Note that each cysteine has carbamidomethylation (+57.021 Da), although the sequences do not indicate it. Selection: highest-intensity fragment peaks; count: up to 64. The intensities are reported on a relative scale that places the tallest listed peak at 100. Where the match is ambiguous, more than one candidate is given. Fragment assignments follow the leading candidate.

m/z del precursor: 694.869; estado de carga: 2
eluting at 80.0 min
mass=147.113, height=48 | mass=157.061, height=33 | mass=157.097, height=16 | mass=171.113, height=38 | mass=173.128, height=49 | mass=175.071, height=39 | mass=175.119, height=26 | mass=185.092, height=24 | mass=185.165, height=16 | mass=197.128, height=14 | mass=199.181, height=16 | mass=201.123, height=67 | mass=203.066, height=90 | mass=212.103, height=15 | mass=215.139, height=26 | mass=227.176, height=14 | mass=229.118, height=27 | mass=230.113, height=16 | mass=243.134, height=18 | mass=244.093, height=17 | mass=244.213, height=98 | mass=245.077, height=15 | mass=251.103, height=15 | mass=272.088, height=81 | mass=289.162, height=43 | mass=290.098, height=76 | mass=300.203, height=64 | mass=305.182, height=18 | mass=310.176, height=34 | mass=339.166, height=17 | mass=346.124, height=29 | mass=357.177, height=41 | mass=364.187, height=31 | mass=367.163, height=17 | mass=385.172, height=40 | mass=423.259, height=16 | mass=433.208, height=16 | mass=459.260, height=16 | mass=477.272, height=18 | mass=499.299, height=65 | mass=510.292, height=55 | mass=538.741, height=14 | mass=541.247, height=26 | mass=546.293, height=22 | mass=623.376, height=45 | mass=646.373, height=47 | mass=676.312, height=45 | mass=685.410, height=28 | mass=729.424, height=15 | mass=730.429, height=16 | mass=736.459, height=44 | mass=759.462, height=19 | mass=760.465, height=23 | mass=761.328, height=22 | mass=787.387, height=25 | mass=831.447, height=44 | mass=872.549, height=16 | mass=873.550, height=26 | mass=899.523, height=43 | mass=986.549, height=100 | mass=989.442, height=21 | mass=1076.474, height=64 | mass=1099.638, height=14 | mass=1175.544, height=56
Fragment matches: 147.113: y(1) +K, 310.176: y(2) +Y, 423.259: y(3) +L, 510.292: y(4) +S, 623.376: y(5) +I, 736.459: y(6) +I, 899.523: y(7) +Y, 986.549: y(8) +S, 1099.638: y(9) +L, 203.066: b(2) +SD, 290.098: b(3) +S, 272.088: b(3)-H2O, 385.172: b(4)-H2O, 175.071: a(2), 364.187: int(LSY), 477.272: int(LSYI)
Call: SDSLSYIISLYK (very high)
Modifications: none | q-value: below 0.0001 | Source protein: Uncharacterized protein (EHI_098390, C4LXC1) | Residues: 216-227 | Species: Entamoeba histolytica | Neutral mass: 1387.723 Da

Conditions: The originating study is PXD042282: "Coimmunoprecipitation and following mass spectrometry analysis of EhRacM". Organism(s): Entamoeba histolytica HM-1:IMSS. Sample details: strain: HM-1:IMSS; material: trophozoites; genotype: empty vector (pEhEx-HA mock); treatment: DSP crosslinking; medium: BIS medium; extract: anti-HA co-immunoprecipitation eluate. Proteins were cut into peptides with trypsin. The peptides were measured on Orbitrap Fusion Lumos.